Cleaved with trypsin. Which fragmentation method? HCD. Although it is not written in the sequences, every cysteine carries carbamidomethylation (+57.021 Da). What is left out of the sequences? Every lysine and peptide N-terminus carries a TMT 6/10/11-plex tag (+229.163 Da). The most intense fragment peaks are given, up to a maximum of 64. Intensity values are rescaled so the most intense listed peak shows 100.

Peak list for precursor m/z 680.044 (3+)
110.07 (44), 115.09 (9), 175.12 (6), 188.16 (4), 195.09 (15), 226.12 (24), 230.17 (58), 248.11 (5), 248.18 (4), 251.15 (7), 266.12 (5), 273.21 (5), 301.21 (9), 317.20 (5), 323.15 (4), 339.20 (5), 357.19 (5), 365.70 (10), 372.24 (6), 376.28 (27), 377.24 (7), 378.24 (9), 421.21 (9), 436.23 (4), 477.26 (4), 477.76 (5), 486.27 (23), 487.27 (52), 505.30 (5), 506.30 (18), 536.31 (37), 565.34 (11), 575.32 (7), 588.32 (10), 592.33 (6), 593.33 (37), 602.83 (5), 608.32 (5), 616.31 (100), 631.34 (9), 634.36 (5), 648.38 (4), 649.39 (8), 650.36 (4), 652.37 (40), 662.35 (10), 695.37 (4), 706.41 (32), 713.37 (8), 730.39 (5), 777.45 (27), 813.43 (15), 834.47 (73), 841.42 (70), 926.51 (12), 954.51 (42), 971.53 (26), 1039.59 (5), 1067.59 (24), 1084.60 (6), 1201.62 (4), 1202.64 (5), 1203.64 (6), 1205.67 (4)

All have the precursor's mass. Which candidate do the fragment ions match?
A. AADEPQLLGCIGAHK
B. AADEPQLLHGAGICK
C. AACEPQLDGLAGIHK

Option B, AADEPQLLHGAGICK. For the b and y ions, the match counts are 12 for A, 20 for B and 4 for C.

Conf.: 99%
Assignments: 110.07 = imm H, 195.09 = HG internal, 226.12 = PQ internal, 230.17 = tag ion, 251.15 = LH internal, 266.12 = HGA internal, 273.21 = a1, 301.21 = b1, 323.15 = HGAG internal, 339.20 = PQL internal, 372.24 = b2, 376.28 = y1, 477.76 = y7-17^2, 486.27 = y7^2, 487.27 = b3, 536.31 = y2, 588.32 = a4, 602.83 = b9^2, 616.31 = b4, 631.34 = b10^2, 649.39 = y3, 695.37 = b12^2, 706.41 = y4, 713.37 = b5, 777.45 = y5, 813.43 = a6, 834.47 = y6, 841.42 = b6, 926.51 = a7, 954.51 = b7, 971.53 = y7, 1039.59 = a8, 1067.59 = b8, 1084.60 = y8